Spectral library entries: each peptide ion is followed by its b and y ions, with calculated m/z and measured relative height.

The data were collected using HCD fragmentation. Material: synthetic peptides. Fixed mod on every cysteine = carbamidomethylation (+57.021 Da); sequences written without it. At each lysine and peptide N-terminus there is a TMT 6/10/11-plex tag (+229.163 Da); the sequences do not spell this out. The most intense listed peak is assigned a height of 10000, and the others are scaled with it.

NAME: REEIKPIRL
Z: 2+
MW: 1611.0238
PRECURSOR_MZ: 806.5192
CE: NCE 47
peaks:
288.203	2200 <y2+>
379.224	900 <b4++>
386.271	10000 <b1+>
498.340	2300 <y4+>
515.314	2900 <b2+>
557.853	1899 <b5++>
644.357	5698 <b3+>
662.921	2000 <b7++>
757.441	4600 <b4+>
855.598	4399 <y5+>
968.682	2400 <y6+>
1097.724	2000 <y7+>
1114.698	1500 <b5+>
1226.767	1600 <y8+>
$$$$

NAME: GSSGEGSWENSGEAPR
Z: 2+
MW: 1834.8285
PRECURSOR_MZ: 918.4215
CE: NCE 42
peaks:
175.119	6816 <y1+>
272.172	8032 <y2+>
287.192	4395 <b1+>
343.209	10000 <y3+>
374.224	3940 <b2+>
461.256	2727 <b3+>
472.251	909 <y4+>
518.277	2727 <b4+>
529.273	2576 <y5+>
616.305	2576 <y6+>
647.320	5454 <b5+>
704.341	4092 <b6+>
730.348	5000 <y7+>
791.373	8789 <b7+>
859.390	1818 <y8+>
977.453	2576 <b8+>
1045.470	1061 <y9+>
1106.495	2424 <b9+>
1132.502	454 <y10+>
1189.523	3030 <y11+>
1220.538	1212 <b10+>
1307.570	454 <b11+>
1318.566	454 <y12+>
1364.592	606 <b12+>
1375.587	1061 <y13+>
1462.619	454 <y14+>
1493.634	606 <b13+>
1549.651	606 <y15+>
$$$$

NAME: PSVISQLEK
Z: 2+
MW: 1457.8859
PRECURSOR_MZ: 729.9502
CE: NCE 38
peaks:
327.223	300 <b1+>
376.276	10000 <y1+>
414.255	6802 <b2+>
505.318	3601 <y2+>
513.323	7900 <b3+>
618.402	2700 <y3+>
626.407	4600 <b4+>
713.440	2000 <b5+>
746.461	1400 <y4+>
833.493	4900 <y5+>
841.498	2200 <b6+>
946.577	2600 <y6+>
954.582	1400 <b7+>
1045.646	700 <y7+>
1083.625	1400 <b8+>
1132.677	700 <y8+>
$$$$

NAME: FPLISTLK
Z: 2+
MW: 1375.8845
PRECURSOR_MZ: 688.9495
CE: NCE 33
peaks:
376.276	1700 <y1+>
377.239	10000 <b1+>
474.291	200 <b2+>
489.360	700 <y2+>
500.834	800 <y7++>
587.375	900 <b3+>
590.407	600 <y3+>
677.440	2200 <y4+>
700.460	1000 <b4+>
787.492	300 <b5+>
790.524	700 <y5+>
888.539	200 <b6+>
903.608	200 <y6+>
1000.660	4199 <y7+>
$$$$